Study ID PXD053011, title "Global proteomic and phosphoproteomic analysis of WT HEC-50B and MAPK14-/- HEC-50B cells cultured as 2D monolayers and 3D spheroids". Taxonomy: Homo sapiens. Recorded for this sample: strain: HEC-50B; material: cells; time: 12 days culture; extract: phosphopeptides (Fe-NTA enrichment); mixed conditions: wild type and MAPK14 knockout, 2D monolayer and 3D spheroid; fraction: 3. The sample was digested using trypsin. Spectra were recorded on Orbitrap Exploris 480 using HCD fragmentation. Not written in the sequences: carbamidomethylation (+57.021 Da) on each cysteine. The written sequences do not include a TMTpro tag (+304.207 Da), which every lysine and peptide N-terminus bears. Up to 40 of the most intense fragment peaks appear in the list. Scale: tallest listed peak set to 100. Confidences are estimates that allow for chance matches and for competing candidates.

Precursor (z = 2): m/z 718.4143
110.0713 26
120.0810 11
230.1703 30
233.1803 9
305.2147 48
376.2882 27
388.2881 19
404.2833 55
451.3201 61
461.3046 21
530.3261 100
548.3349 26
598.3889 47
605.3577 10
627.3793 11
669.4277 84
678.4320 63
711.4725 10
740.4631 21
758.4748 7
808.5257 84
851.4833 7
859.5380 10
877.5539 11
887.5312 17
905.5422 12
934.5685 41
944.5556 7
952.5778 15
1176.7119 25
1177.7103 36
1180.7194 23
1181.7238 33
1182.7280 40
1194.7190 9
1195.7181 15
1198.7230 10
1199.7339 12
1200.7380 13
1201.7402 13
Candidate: VGS[+79.9663]PLFK
Conf.: secure
Mods: phosphorylation on S3
Formula: C52[13C]14H109N10[15N]4O18P
Precursor mass error: +0.5 ppm
Matched intensity: 58%
Bonds covered: 6 of 6
Protein's organism: Homo sapiens
Observed mass: 1434.814 Da
Cleavage: one end was not made by the enzyme
Order not fixed by the main ion series: none
Marked peaks: 530.3261 b3-H3PO4+ | 669.4277 parent-H3PO4++ | 808.5257 y4+ | 451.3201 y1+ | 404.2833 b1+ | 305.2147 whole tag | 598.3889 y2+ | 934.5685 y6-H3PO4+ | 376.2882 a1+ | 740.4631 b5-H3PO4+ | 461.3046 b2+ | 887.5312 b6-H3PO4+ | 120.0810 imm F | 877.5539 y5-H3PO4+ | 627.3793 b4-H3PO4+ | 711.4725 y3+